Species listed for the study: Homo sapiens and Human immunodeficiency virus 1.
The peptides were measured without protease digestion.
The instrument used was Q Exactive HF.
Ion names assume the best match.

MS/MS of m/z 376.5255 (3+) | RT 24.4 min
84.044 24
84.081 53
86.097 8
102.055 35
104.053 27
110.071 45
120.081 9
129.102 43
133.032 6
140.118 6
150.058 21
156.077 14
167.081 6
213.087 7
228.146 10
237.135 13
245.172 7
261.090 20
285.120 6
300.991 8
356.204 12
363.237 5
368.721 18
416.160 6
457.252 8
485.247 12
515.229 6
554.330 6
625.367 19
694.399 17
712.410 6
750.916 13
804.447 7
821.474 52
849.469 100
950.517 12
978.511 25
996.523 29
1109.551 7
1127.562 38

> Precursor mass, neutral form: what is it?
1126.555 Da [(m/z − 1.00728) × 3].

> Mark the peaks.
y1 150.058; y3 416.160; y4 515.229; b2 228.146; b3 356.204; b4 485.247; b6 712.410; b7 849.469; b8 978.511; y2-H2O 261.090; b6-H2O 694.399; a4 457.252; a7 821.474; a8 950.517; prec 1127.562; internal VH 237.135; imm. E-H2O 84.044; imm. K-NH3 84.081; imm. E 102.055; imm. M 104.053; imm. H 110.071

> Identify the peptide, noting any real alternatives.
1. RAQEKVHEM (99%)

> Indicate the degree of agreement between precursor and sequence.
-0.6 ppm, based on a calculated m/z of 376.5257.

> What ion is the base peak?
m/z 849.469 represents b7, namely the first 7 residues (RAQEKVH), charge 1+.